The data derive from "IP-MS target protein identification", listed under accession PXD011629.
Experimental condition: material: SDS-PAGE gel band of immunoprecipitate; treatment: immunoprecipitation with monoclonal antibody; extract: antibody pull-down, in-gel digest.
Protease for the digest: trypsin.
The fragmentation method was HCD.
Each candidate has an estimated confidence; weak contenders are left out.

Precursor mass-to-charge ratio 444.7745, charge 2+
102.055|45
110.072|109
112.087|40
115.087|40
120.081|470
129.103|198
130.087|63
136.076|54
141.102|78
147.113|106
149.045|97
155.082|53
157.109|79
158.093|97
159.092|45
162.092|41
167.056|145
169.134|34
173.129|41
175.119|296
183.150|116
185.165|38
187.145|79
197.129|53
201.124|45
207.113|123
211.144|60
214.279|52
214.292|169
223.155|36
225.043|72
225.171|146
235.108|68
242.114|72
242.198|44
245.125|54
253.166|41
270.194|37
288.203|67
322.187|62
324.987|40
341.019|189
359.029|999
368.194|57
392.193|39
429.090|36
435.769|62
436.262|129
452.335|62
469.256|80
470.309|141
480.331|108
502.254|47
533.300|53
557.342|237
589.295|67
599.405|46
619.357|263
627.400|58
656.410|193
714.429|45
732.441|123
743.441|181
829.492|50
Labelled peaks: 120.081 is imm(F), 175.119 is y1+, 619.357 is y5+, 436.262 is parent-NH3++, 732.441 is y6+, 480.331 is b4+, 158.093 is y1-NH3+, 157.109 is y1-H2O+, 435.769 is parent-H2O++, 452.335 is a4+, 627.400 is b5+, 245.125 is y2-NH3+, 599.405 is a5+, 714.429 is b6+, 242.198 is a2+, 253.166 is b2-NH3+, 112.087 is imm(R-NH3), 392.193 is y3-NH3+, 270.194 is b2+
Peptide call: RLPIFSR [confident]
Mods: none
Formula: C41H69N13O9
Monoisotopic mass: 887.5341 Da
Intensity explained: 30%
Order not shown by the fragments: P3-I4